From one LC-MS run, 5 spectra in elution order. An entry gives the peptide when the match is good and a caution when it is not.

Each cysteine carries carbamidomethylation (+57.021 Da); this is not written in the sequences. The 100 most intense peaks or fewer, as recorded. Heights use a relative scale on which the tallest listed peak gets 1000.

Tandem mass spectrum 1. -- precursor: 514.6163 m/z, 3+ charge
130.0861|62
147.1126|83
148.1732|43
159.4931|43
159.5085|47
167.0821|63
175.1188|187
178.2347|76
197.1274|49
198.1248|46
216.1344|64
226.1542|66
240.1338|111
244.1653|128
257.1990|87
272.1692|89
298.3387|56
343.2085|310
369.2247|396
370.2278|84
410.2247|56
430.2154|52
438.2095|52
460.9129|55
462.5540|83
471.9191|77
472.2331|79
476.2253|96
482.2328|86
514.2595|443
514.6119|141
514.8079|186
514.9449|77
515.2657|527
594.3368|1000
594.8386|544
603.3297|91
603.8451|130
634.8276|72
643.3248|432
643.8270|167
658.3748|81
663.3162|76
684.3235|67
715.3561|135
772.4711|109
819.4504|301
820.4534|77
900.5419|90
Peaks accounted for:
175.12	y1
197.13	internal PV
226.15	internal KP
257.20	b2
272.17	y2
369.22	y3
370.23	y3 13C
471.92	y12³⁺
514.61	precursor³⁺
514.94	precursor³⁺ 13C
594.34	y11-H3PO4²⁺
594.84	y11-H3PO4²⁺ 13C
643.32	y11²⁺
643.83	y11²⁺ 13C
Candidate sequences:
#1 KKPNATRPVT[+79.9663]PPR | medium
#2 KKPNAT[+79.9663]RPVTPPR | very low
Too few site-determining ions to place the modification firmly.

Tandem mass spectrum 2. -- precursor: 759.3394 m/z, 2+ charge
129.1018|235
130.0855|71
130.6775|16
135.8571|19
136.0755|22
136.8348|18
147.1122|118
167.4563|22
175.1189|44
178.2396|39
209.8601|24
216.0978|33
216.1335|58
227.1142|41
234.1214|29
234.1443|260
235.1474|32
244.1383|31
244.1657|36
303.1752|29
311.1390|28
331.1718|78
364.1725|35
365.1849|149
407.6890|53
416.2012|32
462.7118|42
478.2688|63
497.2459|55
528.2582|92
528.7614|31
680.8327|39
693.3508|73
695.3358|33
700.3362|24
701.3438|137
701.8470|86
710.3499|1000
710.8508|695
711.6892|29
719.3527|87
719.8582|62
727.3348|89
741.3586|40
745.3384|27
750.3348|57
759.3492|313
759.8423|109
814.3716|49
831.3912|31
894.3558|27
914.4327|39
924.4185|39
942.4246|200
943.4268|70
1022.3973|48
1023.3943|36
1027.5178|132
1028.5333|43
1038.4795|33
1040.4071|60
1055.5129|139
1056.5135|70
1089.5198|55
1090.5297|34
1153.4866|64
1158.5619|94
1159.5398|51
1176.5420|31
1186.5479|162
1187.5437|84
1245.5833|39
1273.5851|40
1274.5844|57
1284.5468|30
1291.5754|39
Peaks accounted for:
129.10	y1-H2O
130.09	y1-NH3
147.11	y1
216.10	internal SQ
216.13	y2-H2O
227.11	b2-NH3
234.14	y2
235.15	y2 13C
244.14	b2
303.18	a3
331.17	b3
364.17	b7-H3PO4²⁺
365.18	y3
407.69	b8-H3PO4²⁺
478.27	y4
497.25	b5-H3PO4
528.26	b10-H3PO4²⁺
528.76	b10-H3PO4²⁺ 13C
710.35	precursor-H3PO4²⁺
710.85	precursor-H3PO4²⁺ 13C
727.33	b7-H3PO4
750.33	precursor-H2O²⁺
814.37	b8-H3PO4
942.42	b9-H3PO4
943.43	b9-H3PO4 13C
1022.40	b9-H2O
1023.39	b9-H2O 13C
1040.41	b9
1055.51	b10-H3PO4
1056.51	b10-H3PO4 13C
1089.52	y10-H3PO4
1090.53	y10-H3PO4 13C
1153.49	b10
1186.55	b11-H3PO4
1187.54	b11-H3PO4 13C
1273.59	b12-H3PO4
1274.58	b12-H3PO4 13C
Candidate sequences:
#1 SRSPS[+79.9663]TESQLMSK | medium
#2 SRSPST[+79.9663]ESQLMSK | very low
Too few site-determining ions to place the modification firmly.

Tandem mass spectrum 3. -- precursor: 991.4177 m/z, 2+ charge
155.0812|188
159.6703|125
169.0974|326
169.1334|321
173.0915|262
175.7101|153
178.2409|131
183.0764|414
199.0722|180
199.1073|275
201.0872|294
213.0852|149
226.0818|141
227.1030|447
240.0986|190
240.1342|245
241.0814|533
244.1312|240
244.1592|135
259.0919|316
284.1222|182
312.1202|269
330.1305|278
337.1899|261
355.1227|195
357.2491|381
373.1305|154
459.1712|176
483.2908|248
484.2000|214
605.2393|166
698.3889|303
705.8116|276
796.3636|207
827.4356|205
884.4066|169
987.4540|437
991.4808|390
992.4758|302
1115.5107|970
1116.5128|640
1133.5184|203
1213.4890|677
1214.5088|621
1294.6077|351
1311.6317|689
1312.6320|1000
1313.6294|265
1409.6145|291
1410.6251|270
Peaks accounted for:
173.09	a2
183.08	b2-H2O
201.09	b2
241.08	internal EE-H2O
259.09	internal EE
312.12	b3-H2O
330.13	b3
357.25	y3
459.17	b4
483.29	y5-H3PO4
698.39	y7-H3PO4
796.36	y7
827.44	y8-H3PO4
987.45	y9-H3PO4
1115.51	y11-H3PO4
1116.51	y11-H3PO4 13C
1213.49	y11
1311.63	y13-H3PO4
1312.63	y13-H3PO4 13C
1313.63	y13-H3PO4 13C2
1409.61	y13
1410.63	y13 13C
Candidate sequences:
#1 EAEENPVGACESQGS[+79.9663]PLK | high

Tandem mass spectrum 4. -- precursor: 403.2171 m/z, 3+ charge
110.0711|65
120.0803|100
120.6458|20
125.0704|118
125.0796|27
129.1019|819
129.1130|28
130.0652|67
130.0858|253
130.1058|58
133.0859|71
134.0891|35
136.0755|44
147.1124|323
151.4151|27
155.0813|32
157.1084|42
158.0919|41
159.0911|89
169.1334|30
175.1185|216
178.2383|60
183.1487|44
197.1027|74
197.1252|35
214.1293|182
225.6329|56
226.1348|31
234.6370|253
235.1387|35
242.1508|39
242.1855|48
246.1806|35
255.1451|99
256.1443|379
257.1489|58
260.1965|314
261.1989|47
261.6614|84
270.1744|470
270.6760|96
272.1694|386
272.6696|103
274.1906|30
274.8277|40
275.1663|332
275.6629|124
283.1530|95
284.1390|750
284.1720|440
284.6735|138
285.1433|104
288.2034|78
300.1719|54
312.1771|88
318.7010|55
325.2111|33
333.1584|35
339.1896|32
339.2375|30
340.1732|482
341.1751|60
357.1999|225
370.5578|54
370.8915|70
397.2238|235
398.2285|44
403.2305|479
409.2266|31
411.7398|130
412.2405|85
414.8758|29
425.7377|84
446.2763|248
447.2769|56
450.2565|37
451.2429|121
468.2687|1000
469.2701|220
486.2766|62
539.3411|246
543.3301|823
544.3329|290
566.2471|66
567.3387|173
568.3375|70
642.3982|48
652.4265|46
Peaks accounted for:
129.10	y1-H2O
129.11	a1
130.09	y1-NH3
147.11	y1
159.09	immonium W
197.10	b2-NH3
214.13	b2
234.64	b5-H3PO4²⁺
235.14	b5-H3PO4²⁺ 13C
242.19	y2-H2O
256.14	internal PW-CO
257.15	internal PW-CO 13C
260.20	y2
261.20	y2 13C
272.17	y4²⁺
272.67	y4²⁺ 13C
283.15	b3-H3PO4
284.14	internal PW
284.17	b6-H3PO4²⁺
284.67	b6-H3PO4²⁺ 13C
285.14	internal PW 13C
300.17	internal WL
333.16	b6²⁺
340.17	b4-H3PO4
341.18	b4-H3PO4 13C
370.56	precursor-H3PO4³⁺
370.89	precursor-H3PO4³⁺ 13C
397.22	internal PWL
398.23	internal PWL 13C
425.74	b8-H3PO4²⁺
446.28	y3
447.28	y3 13C
468.27	b5-H3PO4
469.27	b5-H3PO4 13C
543.33	y4
544.33	y4 13C
566.25	b5
567.34	b6-H3PO4
568.34	b6-H3PO4 13C
642.40	y5
Candidate sequences:
#1 RGS[+79.9663]GKVPWLK | high

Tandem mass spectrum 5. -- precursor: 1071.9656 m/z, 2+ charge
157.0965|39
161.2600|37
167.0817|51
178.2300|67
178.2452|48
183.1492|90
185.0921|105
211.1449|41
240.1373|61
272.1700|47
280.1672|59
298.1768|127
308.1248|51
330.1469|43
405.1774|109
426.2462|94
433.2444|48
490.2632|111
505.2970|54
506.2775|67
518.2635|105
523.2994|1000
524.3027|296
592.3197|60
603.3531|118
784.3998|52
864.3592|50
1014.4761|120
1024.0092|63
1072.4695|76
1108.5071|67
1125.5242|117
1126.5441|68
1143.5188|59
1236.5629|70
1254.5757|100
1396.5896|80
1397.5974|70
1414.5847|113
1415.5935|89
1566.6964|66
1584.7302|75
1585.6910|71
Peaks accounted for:
157.10	internal PS-CO
167.08	internal PS-H2O
183.15	a2
185.09	internal PS
211.14	b2
272.17	y2
280.17	b3-H2O
298.18	b3
308.12	internal SYG
405.18	internal PSYG
426.25	y4
490.26	a5
506.28	y5-NH3
518.26	b5
523.30	y5
524.30	y5 13C
592.32	y6-H3PO4
864.36	y8
1125.52	y12-H3PO4
1254.58	y13-H3PO4
1414.58	y14-H3PO4
1415.59	y14-H3PO4 13C
1584.73	y16-H3PO4
Candidate sequences:
#1 LPSYGLCESGNTSSS[+79.9663]PPGPR | fairly high

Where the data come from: Sample origin: Mus musculus. Digest: trypsin. Instrument and fragmentation method: Orbitrap Fusion Lumos, HCD.